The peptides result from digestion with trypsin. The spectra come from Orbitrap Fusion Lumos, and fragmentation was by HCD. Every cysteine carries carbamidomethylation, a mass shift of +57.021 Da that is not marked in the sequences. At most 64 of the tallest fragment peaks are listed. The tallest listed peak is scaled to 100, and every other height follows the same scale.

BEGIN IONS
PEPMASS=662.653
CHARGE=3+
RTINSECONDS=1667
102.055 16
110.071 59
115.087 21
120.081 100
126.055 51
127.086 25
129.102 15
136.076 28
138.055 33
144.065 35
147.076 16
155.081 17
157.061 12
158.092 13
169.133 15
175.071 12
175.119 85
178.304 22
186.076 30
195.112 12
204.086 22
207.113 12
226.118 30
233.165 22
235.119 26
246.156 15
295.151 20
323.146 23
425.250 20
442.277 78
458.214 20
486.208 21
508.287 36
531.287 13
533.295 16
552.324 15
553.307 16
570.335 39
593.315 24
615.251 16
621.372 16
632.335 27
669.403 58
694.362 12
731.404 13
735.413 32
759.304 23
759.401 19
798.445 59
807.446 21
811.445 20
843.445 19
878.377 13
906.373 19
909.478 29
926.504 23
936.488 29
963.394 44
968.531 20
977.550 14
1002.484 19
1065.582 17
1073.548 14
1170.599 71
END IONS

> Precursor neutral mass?
Subtract 1.00728 from the m/z and multiply the result by 3: 1984.937 Da.

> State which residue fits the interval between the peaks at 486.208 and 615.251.
They sit 129.043 apart, and that matches glutamate (E) (residue mass 129.043).

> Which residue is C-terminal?
Arginine (R)

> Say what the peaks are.
175.119 y1, 246.156 y2, 442.277 y4, 570.335 y5, 669.403 y6, 798.445 y7, 926.504 y8, 323.146 b4, 486.208 b5, 615.251 b6, 759.304 b8, 906.373 b9, 963.394 b10, 425.250 y4-NH3, 553.307 y5-NH3, 909.478 y8-NH3, 158.092 a3, 295.151 a4, 458.214 a5, 878.377 a9, 127.086 int(GP-CO), 155.081 int(GP), 226.118 int(PQ), 102.055 immonium E, 110.071 immonium H, 120.081 immonium F, 136.076 immonium Y

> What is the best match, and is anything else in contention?
GGAHYESGFGPQEVQPVAR, probability 99%

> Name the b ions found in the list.
b4, b5, b6, b8, b9 and b10.

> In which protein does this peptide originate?
Ferritin (O3P69_016922, A0AAW0TW38), residues 271 to 289.

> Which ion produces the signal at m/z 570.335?
m/z 570.335 = y5; the last 5 residues (QPVAR), charge 1+.